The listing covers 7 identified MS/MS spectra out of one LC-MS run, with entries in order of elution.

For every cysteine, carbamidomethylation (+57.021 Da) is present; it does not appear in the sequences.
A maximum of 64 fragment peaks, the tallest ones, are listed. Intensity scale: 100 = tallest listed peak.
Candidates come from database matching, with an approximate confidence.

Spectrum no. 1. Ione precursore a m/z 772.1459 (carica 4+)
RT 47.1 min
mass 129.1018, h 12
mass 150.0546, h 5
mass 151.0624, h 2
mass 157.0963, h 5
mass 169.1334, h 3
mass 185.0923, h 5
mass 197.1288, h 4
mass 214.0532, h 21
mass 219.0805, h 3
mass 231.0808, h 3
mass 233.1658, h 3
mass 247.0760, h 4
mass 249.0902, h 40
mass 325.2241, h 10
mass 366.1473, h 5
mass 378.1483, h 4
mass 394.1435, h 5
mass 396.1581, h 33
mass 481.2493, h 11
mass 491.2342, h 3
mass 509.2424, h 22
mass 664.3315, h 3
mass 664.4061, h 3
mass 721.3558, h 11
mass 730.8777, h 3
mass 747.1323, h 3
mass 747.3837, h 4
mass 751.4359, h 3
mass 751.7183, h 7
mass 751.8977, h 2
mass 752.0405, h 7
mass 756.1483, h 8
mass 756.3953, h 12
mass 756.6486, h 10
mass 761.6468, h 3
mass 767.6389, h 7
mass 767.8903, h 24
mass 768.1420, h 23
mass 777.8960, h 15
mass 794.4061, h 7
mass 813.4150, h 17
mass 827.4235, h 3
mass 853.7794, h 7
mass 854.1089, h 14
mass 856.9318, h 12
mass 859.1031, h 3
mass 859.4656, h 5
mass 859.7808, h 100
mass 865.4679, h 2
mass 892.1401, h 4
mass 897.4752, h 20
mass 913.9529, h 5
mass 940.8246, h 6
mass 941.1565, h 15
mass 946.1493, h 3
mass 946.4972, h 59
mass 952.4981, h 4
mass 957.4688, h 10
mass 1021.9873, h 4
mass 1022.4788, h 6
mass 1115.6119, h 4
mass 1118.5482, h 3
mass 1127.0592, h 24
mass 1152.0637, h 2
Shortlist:
- TM(ox)FLPVKPLESNSALNSQNEHTEVQKK: near certain
Bonds covered: 14 of 26 | Organism: Schizosaccharomyces pombe | Residues whose order the peaks leave open: T1-M2, P8-L9, S17-K27
Matched peaks: {"y1-18": 129.1018, "int. PV-28": 169.1334, "b2-64": 185.0923, "int. PV": 197.1288, "b2-18": 231.0808, "b2": 249.0902, "int. PVK": 325.2241, "b3-18": 378.1483, "b3": 396.1581, "a4": 481.2493, "b4-18": 491.2342, "b4": 509.2424, "y11^2": 664.3315, "int. PVKPLE": 664.4061, "y12^2": 721.3558, "b13^2": 730.8777, "p-64^4": 756.1483, "p-64^4+i": 756.3953, "p-64^4+2i": 756.6486, "p-18^4": 767.6389, "p-17^4": 767.8903, "p-17^4+i": 768.1420, "y13^2": 777.8960, "y21^3": 794.4061, "y14^2": 813.4150, "y22^3": 827.4235, "y15^2": 856.9318, "y23^3": 859.7808, "y24^3": 897.4752, "y16^2": 913.9529, "y25^3": 946.4972, "y17^2": 957.4688, "y18^2": 1021.9873, "y20-17^2": 1118.5482, "y20^2": 1127.0592}

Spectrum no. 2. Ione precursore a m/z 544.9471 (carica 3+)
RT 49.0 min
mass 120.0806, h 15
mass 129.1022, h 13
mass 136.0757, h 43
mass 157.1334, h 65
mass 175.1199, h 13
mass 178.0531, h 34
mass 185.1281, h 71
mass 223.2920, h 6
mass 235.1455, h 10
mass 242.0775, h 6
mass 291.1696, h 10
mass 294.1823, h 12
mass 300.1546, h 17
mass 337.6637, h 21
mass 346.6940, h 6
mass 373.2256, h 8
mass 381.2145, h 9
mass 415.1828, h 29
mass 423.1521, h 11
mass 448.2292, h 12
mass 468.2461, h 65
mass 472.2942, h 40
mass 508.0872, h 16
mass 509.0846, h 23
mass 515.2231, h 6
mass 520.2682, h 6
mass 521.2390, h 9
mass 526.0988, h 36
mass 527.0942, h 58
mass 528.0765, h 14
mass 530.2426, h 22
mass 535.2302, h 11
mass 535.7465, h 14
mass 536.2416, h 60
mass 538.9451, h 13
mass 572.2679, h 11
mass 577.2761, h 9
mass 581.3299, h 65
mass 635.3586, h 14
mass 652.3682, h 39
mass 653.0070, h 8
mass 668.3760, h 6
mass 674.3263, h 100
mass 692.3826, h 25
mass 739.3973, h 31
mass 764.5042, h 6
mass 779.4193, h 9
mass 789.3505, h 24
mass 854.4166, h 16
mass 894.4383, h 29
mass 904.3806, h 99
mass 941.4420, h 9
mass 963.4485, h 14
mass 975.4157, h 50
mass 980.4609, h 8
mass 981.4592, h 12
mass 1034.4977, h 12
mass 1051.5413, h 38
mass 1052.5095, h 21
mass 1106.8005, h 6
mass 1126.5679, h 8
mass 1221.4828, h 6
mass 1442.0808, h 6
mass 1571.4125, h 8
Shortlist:
- KIMVYGSDSAISSFK: near certain
Bonds covered: 11 of 14 | Organism: Schizosaccharomyces pombe | Residues whose order the peaks leave open: K1-M3, F14-K15
Matched peaks: {"imm(F)": 120.0806, "y1-18": 129.1022, "imm(Y)": 136.0757, "y5^2": 291.1696, "y2": 294.1823, "b6^2": 346.6940, "b3": 373.2256, "y3": 381.2145, "int. YGSD": 423.1521, "y4": 468.2461, "b4": 472.2942, "p-18^3": 538.9451, "y11-18^2": 572.2679, "y5": 581.3299, "b5": 635.3586, "y6": 652.3682, "b6": 692.3826, "y7": 739.3973, "b7": 779.4193, "y8": 854.4166, "b8": 894.4383, "b9-18": 963.4485, "y10-18": 980.4609, "b9": 981.4592, "b10-18": 1034.4977, "b10": 1052.5095}

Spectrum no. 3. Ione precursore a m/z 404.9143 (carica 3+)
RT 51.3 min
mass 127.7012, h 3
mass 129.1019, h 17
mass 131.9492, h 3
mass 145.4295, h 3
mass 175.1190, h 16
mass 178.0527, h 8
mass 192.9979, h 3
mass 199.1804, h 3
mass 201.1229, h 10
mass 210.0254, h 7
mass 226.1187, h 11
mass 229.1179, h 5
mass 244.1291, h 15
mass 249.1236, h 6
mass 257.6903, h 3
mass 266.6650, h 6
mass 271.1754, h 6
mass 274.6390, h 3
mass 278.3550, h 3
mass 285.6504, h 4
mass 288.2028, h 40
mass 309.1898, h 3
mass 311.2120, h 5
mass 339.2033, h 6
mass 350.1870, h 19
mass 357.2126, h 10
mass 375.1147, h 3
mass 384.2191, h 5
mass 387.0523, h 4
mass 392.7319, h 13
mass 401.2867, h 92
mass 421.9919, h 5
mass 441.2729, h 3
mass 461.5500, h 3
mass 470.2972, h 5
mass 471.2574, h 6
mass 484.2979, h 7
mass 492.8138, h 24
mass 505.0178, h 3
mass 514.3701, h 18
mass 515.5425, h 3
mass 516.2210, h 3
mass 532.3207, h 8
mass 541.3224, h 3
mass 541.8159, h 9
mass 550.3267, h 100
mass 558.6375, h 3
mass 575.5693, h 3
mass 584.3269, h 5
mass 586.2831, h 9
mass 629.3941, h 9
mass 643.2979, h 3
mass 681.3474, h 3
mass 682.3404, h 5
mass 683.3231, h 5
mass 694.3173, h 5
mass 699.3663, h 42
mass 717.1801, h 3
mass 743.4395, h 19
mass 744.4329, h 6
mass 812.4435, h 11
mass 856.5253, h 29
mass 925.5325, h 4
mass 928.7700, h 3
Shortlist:
- LDKINDLILR: near certain
Bonds covered: 9 of 9 | Organism: Schizosaccharomyces pombe | Residues whose order the peaks leave open: none
Matched peaks: {"y1": 175.1190, "a2": 201.1229, "b2": 229.1179, "int. DK": 244.1291, "y4^2": 257.6903, "y2-17": 271.1754, "y2": 288.2028, "b3-18": 339.2033, "b6^2": 350.1870, "b3": 357.2126, "y3": 401.2867, "b4": 470.2972, "int. DKIN": 471.2574, "y8-17^2": 484.2979, "y8^2": 492.8138, "y4": 514.3701, "y9-18^2": 541.3224, "y9-17^2": 541.8159, "y9^2": 550.3267, "y5": 629.3941, "b6-17": 682.3404, "b6": 699.3663, "y6": 743.4395, "b7": 812.4435, "y7": 856.5253, "b8": 925.5325}

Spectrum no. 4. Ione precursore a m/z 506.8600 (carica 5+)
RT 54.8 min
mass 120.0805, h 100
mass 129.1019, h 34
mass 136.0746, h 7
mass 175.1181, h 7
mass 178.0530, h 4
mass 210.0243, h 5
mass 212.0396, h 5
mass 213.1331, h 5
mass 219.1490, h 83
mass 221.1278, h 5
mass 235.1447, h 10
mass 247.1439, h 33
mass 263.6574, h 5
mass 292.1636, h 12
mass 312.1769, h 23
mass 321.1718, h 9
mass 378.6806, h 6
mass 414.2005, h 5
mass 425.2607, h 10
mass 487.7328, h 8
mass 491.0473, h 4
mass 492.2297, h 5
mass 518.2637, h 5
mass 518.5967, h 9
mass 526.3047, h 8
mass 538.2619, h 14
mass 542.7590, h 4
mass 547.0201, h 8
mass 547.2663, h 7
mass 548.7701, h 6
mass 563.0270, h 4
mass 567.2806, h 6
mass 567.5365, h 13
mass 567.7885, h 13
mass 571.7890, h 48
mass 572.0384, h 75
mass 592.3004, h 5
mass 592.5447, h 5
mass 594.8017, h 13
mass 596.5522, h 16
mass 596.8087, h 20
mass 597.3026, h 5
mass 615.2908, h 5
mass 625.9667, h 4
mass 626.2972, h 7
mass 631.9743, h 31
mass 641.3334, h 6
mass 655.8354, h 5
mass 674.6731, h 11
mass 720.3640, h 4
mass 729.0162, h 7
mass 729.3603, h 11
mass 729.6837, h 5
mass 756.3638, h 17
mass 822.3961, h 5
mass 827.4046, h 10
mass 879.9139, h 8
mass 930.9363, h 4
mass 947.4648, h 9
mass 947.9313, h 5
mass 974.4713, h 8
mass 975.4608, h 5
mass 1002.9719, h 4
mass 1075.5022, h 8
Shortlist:
- FVVYKPEDNHLLTFADDTIHR: near certain
Bonds covered: 16 of 20 | Organism: Schizosaccharomyces pombe | Residues whose order the peaks leave open: F1-V2, P6-D8, N9-H10
Matched peaks: {"imm(F)": 120.0805, "imm(Y)": 136.0746, "y1": 175.1181, "y3^2": 213.1331, "a2": 219.1490, "b2": 247.1439, "y4^2": 263.6574, "int. YK": 292.1636, "y2": 312.1769, "y5^2": 321.1718, "y6^2": 378.6806, "y7^2": 414.2005, "y3": 425.2607, "y8^2": 487.7328, "y13^3": 518.2637, "y13^3+i": 518.5967, "y4": 526.3047, "y9^2": 538.2619, "b15^3": 592.3004, "y10^2": 594.8017, "b10^2": 615.2908, "y16^3": 631.9743, "y5": 641.3334, "y17^3": 674.6731, "y18^3": 729.0162, "y6": 756.3638, "y7": 827.4046, "y16^2": 947.4648, "y8": 974.4713, "b17^2": 1002.9719, "y9": 1075.5022}

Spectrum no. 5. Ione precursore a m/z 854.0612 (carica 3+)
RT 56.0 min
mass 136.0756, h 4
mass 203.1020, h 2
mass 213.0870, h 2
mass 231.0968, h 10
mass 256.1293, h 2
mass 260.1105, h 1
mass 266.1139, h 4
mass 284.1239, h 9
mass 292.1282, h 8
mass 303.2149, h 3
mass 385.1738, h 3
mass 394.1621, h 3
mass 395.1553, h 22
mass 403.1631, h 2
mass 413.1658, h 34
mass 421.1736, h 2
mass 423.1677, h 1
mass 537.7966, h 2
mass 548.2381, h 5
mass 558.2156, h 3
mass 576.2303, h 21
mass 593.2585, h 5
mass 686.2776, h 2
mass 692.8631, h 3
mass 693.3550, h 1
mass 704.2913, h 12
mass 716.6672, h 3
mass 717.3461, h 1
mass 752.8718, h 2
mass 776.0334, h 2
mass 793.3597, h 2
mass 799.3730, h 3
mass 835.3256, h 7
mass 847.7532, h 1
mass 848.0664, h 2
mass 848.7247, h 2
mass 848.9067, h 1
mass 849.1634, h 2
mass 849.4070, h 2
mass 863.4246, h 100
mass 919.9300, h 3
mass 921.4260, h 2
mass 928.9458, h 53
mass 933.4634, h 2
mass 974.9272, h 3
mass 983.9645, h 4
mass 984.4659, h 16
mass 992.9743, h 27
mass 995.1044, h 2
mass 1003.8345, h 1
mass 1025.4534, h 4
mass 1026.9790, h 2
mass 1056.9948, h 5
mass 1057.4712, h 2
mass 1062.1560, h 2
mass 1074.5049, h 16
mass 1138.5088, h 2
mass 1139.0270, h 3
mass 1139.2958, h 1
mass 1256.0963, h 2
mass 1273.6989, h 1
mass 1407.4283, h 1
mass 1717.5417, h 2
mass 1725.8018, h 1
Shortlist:
- (pyro)-QATEYQMPEDYFTEQGKLDRK: very likely
Bonds covered: 8 of 20 | Organism: Schizosaccharomyces pombe | Residues whose order the peaks leave open: Q1-T3, P8-D10, Y11-F12, T13-D19, R20-K21
Matched peaks: {"imm(Y)": 136.0756, "int. TE-28": 203.1020, "int. TE-18": 213.0870, "int. TE": 231.0968, "a3": 256.1293, "b3-18": 266.1139, "b3": 284.1239, "int. YQ": 292.1282, "y2": 303.2149, "a4": 385.1738, "int. TEY": 394.1621, "b4-18": 395.1553, "int. EYQ-18": 403.1631, "b4": 413.1658, "int. EYQ": 421.1736, "int. YQM": 423.1677, "y9^2": 537.7966, "a5": 548.2381, "b5-18": 558.2156, "b5": 576.2303, "b6-18": 686.2776, "y11^2": 692.8631, "b6": 704.2913, "b7": 835.3256, "y14^2": 863.4246, "y15^2": 928.9458, "y16-18^2": 983.9645, "y16-17^2": 984.4659, "y16^2": 992.9743, "y17^2": 1074.5049, "y18^2": 1139.0270}

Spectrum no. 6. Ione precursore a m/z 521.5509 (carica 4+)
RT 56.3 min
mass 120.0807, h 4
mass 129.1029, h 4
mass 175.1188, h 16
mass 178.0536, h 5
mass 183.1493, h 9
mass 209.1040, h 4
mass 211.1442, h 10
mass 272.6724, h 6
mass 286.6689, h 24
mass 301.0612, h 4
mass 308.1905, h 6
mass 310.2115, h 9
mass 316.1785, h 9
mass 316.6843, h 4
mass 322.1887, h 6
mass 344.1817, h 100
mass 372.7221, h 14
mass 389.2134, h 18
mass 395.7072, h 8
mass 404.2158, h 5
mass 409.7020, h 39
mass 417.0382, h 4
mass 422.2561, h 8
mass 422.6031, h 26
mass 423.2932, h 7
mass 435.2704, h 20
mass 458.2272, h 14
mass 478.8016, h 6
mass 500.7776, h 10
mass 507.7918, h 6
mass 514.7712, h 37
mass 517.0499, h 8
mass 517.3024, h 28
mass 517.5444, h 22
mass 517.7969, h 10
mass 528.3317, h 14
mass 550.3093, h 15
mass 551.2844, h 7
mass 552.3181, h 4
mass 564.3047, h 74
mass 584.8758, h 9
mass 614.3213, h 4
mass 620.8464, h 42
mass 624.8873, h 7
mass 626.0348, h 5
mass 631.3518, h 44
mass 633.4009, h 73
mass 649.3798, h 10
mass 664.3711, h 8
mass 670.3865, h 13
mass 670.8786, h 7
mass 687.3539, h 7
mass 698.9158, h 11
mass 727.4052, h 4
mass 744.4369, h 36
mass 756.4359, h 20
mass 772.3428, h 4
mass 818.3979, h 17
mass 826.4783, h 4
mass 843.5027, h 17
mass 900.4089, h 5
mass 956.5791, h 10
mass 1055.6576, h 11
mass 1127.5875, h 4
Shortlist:
- HAILHDMPIVLVLNKVDR: near certain
Bonds covered: 15 of 17 | Organism: Schizosaccharomyces pombe | Residues whose order the peaks leave open: N14-K15, V16-D17
Matched peaks: {"y1": 175.1188, "int. PI-28": 183.1493, "b2": 209.1040, "int. PI": 211.1442, "b5^2": 286.6689, "int. PIV": 310.2115, "y5^2": 316.1785, "b3": 322.1887, "b6^2": 344.1817, "y6^2": 372.7221, "y3": 389.2134, "b7^2": 409.7020, "y7^2": 422.2561, "y11^3": 422.6031, "int. PIVL": 423.2932, "b4": 435.2704, "b8^2": 458.2272, "y8^2": 478.8016, "b9^2": 514.7712, "p-18^4": 517.0499, "y9^2": 528.3317, "y14^3": 550.3093, "b10^2": 564.3047, "y10^2": 584.8758, "y5-17": 614.3213, "b11^2": 620.8464, "y11-17^2": 624.8873, "y5": 631.3518, "y11^2": 633.4009, "y17^3": 649.3798, "b12^2": 670.3865, "b6": 687.3539, "y12^2": 698.9158, "y6-17": 727.4052, "y6": 744.4369, "y13^2": 756.4359, "b7": 818.3979, "y7-17": 826.4783, "y7": 843.5027, "y8": 956.5791, "y9": 1055.6576}

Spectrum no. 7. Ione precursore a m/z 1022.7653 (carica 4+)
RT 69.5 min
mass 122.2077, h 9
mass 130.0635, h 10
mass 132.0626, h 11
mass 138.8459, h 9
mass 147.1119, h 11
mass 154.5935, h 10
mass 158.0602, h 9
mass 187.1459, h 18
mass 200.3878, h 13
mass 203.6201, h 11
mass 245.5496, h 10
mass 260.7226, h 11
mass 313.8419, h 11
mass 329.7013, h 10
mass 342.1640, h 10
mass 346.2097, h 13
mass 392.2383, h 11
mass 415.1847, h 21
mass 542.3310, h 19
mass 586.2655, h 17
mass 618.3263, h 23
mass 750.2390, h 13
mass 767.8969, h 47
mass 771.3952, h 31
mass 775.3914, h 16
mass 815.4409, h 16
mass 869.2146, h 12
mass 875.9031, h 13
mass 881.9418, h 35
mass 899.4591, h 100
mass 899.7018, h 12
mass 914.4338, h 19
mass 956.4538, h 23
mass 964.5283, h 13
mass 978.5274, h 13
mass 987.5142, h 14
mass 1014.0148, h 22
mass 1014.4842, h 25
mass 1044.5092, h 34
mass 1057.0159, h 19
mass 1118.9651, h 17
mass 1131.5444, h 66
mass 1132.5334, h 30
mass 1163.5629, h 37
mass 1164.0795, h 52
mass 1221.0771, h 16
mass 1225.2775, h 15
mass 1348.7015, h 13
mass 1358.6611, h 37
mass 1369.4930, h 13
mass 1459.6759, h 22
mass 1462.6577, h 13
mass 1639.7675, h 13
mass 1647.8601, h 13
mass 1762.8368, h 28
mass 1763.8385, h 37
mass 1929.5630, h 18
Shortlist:
- TLSLAQNHLQEIADLDPLASCPQLTNLSCIDNPVAQK: very likely
Bonds covered: 15 of 36 | Organism: Schizosaccharomyces pombe | Residues whose order the peaks leave open: T1-L4, A5-L9, Q10-E11, A13-D14, P17-C21, P22-T25, N26-L27, C29-I30, D31-N32, P33-V34, A35-Q36
Matched peaks: {"y1": 147.1119, "a2": 187.1459, "y3": 346.2097, "y5": 542.3310, "b11^2": 618.3263, "b14^2": 767.8969, "y7": 771.3952, "b15-18^2": 815.4409, "b16^2": 881.9418, "y16^2": 899.4591, "b9": 978.5274, "b19-17^2": 1014.0148, "y18-17^2": 1014.4842, "y9": 1044.5092, "y10": 1131.5444, "y21^2": 1163.5629, "y22^2": 1221.0771, "y33^3": 1225.2775, "b12": 1348.7015, "y12": 1358.6611, "b15": 1647.8601}

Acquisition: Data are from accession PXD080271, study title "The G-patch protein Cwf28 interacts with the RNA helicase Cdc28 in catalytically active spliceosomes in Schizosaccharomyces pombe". This sample is of Schizosaccharomyces pombe origin. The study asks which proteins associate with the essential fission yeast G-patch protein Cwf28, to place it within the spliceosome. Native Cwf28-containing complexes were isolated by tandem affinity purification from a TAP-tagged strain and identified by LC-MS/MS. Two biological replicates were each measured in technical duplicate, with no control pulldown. The sample: strain: h- cwf28-TAP::KanMX4; genotype: Cwf28 C-terminally TAP-tagged; material: tandem affinity purification eluate from cells; treatment: bait: Cwf28-TAP; medium: YE + 5S, 32 °C; extract: tandem affinity purification, tryptic digest. Proteins were cut into peptides with trypsin. Acquisition details: instrument LTQ Orbitrap Elite, fragmentation HCD.